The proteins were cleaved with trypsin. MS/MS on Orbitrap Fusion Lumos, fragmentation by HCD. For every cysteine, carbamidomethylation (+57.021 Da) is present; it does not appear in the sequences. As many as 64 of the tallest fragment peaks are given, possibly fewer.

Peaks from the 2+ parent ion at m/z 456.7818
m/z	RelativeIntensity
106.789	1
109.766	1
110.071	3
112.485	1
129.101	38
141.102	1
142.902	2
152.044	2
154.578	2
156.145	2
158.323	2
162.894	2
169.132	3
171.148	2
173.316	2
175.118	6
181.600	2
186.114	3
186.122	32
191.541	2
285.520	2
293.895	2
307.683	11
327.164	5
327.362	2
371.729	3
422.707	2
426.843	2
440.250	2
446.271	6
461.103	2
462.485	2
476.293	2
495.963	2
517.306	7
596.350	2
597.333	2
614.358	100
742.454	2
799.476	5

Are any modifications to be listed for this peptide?
No, there is none to report.

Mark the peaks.
y1 (175.118), internal GK (186.122), y6²⁺ (307.683), internal PASA (327.164), y7²⁺ (371.729), internal PASAI (440.250), y4 (446.271), y5 (517.306), y6-H2O (596.350), y6-NH3 (597.333), y6 (614.358), y7 (742.454), y8 (799.476)

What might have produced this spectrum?
- LGKPASAIR (prob. 99%)

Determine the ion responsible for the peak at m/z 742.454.
The signal at m/z 742.454 corresponds to y7, namely the last 7 residues (KPASAIR), charge 1+.

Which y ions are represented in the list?
y1, y4, y5, y6, y7 and y8.